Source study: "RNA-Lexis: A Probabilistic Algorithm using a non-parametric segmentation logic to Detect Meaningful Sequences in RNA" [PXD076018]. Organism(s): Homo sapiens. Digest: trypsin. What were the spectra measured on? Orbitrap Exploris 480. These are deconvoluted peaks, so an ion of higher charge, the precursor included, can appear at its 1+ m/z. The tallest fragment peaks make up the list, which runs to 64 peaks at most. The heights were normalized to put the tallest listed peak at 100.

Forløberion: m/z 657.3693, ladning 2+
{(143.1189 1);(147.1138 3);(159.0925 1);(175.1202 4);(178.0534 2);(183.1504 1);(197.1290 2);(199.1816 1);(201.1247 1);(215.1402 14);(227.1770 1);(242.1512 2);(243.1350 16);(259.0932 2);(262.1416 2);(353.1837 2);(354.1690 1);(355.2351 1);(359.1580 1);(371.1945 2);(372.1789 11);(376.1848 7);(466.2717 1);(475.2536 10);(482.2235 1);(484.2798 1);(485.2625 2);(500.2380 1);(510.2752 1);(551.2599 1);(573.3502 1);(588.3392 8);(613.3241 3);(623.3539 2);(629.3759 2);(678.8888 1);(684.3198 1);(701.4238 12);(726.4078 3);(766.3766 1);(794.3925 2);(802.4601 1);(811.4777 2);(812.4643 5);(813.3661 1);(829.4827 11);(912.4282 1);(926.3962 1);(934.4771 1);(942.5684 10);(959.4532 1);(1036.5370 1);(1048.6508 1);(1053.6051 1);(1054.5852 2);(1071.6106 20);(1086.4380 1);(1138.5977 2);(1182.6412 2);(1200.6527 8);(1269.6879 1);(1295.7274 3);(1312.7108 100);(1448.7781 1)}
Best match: IEELQLIVNDK
Certainty: 99%
PTMs: none; Mass error: +0.2 ppm; Backbone bonds with an ion: 10 of 10; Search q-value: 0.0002; Protein's organism: Homo sapiens
Ions assigned:
y1	147.1138
internal LI-28	199.1816
a2	215.1402
internal LI	227.1770
internal LQ	242.1512
b2	243.1350
internal EE	259.0932
y2	262.1416
internal ELQ-18	353.1837
b3-18	354.1690
internal LQL	355.2351
y3-17	359.1580
internal ELQ	371.1945
b3	372.1789
y3	376.1848
y4	475.2536
internal ELQL	484.2798
b4	485.2625
internal EELQ	500.2380
y5	588.3392
b5	613.3241
y6	701.4238
b6	726.4078
y7-18	811.4777
y7-17	812.4643
y7	829.4827
y8	942.5684
y9-18	1053.6051
y9-17	1054.5852
y9	1071.6106
y10-18	1182.6412
y10	1200.6527